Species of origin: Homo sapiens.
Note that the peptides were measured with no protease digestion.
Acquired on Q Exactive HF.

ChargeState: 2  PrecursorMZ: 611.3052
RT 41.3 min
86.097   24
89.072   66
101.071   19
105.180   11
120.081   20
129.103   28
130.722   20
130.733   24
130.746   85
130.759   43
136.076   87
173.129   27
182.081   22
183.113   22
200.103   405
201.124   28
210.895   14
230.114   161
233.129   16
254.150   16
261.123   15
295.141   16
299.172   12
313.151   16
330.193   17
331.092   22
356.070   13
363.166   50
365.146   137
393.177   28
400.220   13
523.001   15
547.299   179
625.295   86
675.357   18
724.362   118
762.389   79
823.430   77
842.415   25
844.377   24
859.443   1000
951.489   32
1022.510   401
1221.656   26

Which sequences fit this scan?
* AQYPSQPQRF [99%]

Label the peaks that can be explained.
547.299	y4+
675.357	y5+
762.389	y6+
859.443	y7+
1022.510	y8+
200.103	b2+
363.166	b3+
842.415	y7-NH3+
233.129	YP-CO internal
261.123	YP internal
295.141	PSQ-H2O internal
313.151	PSQ internal
101.071	Q immonium
120.081	F immonium
136.076	Y immonium
Probable second peptide in the scan: VTAQVVGTERY, 2+, precursor 611.83. Ions: y1+ 182.081, b2+ 201.124, b4+ 400.220, y5+ 625.295, y6+ 724.362, y7+ 823.430, y8+ 951.489